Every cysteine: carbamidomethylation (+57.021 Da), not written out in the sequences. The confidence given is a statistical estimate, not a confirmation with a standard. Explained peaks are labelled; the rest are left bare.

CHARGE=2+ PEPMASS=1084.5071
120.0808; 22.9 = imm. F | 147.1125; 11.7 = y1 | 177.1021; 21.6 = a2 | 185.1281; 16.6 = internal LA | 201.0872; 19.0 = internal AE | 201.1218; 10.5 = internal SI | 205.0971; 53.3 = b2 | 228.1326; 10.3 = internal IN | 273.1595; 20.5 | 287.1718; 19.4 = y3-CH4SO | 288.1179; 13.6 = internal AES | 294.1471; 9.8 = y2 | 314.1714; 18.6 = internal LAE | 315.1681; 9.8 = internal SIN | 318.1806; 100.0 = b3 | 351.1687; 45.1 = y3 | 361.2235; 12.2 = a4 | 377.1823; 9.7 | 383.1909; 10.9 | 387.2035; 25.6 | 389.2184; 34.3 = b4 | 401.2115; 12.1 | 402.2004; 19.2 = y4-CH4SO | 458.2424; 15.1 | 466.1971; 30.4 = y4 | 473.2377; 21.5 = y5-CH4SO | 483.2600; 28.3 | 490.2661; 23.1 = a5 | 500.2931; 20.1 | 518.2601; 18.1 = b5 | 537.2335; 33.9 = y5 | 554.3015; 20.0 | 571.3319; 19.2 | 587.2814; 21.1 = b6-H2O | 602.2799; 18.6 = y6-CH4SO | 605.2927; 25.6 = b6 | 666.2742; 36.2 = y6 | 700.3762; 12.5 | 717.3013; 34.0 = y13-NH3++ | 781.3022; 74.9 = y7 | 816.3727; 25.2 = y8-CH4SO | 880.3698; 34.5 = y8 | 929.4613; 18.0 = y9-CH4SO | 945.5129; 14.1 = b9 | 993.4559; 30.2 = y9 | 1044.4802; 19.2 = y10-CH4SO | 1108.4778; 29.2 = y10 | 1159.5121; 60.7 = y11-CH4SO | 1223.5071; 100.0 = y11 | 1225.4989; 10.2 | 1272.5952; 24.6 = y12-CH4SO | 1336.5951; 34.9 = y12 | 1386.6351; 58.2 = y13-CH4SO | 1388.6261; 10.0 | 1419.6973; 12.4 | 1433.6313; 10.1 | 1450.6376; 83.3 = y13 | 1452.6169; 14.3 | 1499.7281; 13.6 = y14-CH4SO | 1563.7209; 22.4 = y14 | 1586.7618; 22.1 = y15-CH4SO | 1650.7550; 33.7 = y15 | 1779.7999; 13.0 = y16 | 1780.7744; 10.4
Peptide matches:
1. GFLAESINIDDLVDEADGM[+15.9949]K [very high, 99%]
Theoretical neutral mass: 2166.9991 Da
Share of listed intensity explained: 84%
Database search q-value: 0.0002

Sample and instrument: Digestion: trypsin. The technique used to fragment the peptides was HCD.